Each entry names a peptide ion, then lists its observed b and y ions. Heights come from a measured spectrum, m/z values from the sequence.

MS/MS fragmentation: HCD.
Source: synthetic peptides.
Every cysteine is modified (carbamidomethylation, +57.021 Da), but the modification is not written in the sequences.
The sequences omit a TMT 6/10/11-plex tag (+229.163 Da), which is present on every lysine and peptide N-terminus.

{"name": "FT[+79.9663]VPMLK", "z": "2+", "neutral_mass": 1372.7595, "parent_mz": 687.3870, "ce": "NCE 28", "mass": [376.276,377.239,489.360,558.253,620.400,657.321,717.453,816.521,997.535,998.498], "abundance": [14,13,4,29,2,22,100,62,1,3], "assignment": ["y1","b1","y2","b2","y3","b3","y4","y5","y6","b6"]}

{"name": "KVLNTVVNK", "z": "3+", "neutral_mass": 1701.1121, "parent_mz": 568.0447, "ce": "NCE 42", "mass": [294.218,343.752,376.276,400.294,457.315,490.319,507.839,557.373,587.428,589.387,606.908,686.497,688.456,789.503,903.546,913.624,1014.671,1016.630,1113.740], "abundance": [31,44,100,45,85,77,96,34,19,84,10,8,24,16,15,13,8,7,5], "assignment": ["b1^2","b2^2","y1","b3^2","b4^2","y2","b5^2","b6^2","b1","y3","b7^2","b2","y4","y5","y6","b4","b5","y7","b6"]}

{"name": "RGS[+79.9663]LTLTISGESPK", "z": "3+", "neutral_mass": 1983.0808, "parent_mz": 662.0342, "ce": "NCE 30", "mass": [237.168,280.684,305.649,362.191,376.276,386.271,412.715,417.232,469.257,473.328,473.774,519.781,560.361,576.323,619.839,648.350,689.403,712.871,723.375,746.425,756.387,833.457,937.507,946.541,1047.588,1160.672,1261.720], "abundance": [15,8,7,1,23,2,8,2,11,100,2,8,50,10,9,6,15,18,1,42,8,62,2,13,12,3,2], "assignment": ["y2^2","y3^2","b3^2","b4^2","y1","b1","b5^2","y6^2","b6^2","y2","y7^2","b7^2","y3","b8^2","b9^2","b10^2","y4","b11^2","b4","y5","b12^2","y6","b6","y7","y8","y9","y10"]}

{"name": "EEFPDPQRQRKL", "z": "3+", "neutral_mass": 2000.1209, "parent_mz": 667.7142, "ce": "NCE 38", "mass": [359.213,488.255,489.360,577.870,635.324,757.444,847.404], "abundance": [3,6,1,100,6,1,30], "assignment": ["b1","b2","y2","y7^2","b3","y10^2","b5"]}

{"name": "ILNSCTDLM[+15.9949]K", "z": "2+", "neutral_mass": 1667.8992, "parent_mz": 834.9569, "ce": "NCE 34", "mass": [343.254,376.276,456.338,523.311,570.381,636.395,657.413,751.422,817.444,852.470,918.492,1012.500,1033.519,1099.532,1146.603,1213.575,1293.638,1326.660], "abundance": [100,44,53,7,30,23,13,4,12,3,6,3,39,4,11,5,2,7], "assignment": ["b1","y1","b2","y2","b3","y3","b4","y4","b5","y5","b6","y6","b7","y7","b8","y8","b9","y9"]}

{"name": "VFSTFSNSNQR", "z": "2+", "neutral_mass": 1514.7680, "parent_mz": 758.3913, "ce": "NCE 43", "mass": [175.119,303.178,329.239,417.220,476.307,504.252,563.339,618.295,664.387,705.327,811.455,852.396,898.487,1012.530,1040.476,1187.544,1341.664], "abundance": [66,12,100,11,40,15,35,6,43,11,17,10,12,7,16,22,8], "assignment": ["y1","y2","b1","y3","b2","y4","b3","y5","b4","y6","b5","y7","b6","b7","y9","y10","b10"]}